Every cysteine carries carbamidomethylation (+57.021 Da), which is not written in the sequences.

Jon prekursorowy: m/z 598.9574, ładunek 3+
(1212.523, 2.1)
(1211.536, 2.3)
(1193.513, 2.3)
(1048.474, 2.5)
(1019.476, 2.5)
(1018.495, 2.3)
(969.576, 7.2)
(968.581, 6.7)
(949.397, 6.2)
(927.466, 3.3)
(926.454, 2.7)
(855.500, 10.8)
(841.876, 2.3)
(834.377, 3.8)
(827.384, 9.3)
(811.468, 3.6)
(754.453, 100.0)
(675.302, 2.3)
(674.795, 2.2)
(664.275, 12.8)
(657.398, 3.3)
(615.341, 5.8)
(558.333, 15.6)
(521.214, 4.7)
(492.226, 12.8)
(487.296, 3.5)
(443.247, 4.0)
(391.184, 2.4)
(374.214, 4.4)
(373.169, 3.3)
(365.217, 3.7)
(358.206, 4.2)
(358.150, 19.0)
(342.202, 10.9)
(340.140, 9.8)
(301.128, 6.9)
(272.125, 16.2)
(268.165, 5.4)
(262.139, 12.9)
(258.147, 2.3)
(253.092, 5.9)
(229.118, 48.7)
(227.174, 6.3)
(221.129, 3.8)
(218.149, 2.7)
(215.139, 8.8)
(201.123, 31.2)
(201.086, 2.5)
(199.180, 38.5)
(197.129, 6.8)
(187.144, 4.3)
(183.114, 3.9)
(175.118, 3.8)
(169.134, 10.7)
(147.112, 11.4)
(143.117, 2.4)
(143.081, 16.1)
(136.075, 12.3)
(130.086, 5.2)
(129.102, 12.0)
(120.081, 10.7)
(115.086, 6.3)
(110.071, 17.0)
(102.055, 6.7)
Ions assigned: 147.112 = y1, 262.139 = y2, 391.184 = y3, 492.226 = y4, 664.275 = y6, 834.377 = y8, 949.397 = y9, 1048.474 = y10, 1211.536 = y11, 674.795 = y12^2+, 227.174 = b2, 1018.495 = b9, 129.102 = y1-H2O, 130.086 = y1-NH3, 373.169 = y3-H2O, 1193.513 = y11-H2O, 199.180 = a2, 272.125 = int VDG, 358.150 = int GYH, 521.214 = int GYHY, 102.055 = E immonium, 110.071 = H immonium, 136.075 = Y immonium, 675.302 = y12^2+ isotope
Ranked matches:
#1 LLGYHYVDGIGDTEDK (secure)
Mods: none; Theoretical neutral mass: 1793.8472 Da; Matched intensity: 35%; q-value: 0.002; Stretches of unproven order: G3-Y4, G11-D12

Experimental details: The digesting enzyme was trypsin. The instrument used was Q Exactive. Fragment peaks have been charge-reduced to 1+ wherever their charge could be determined.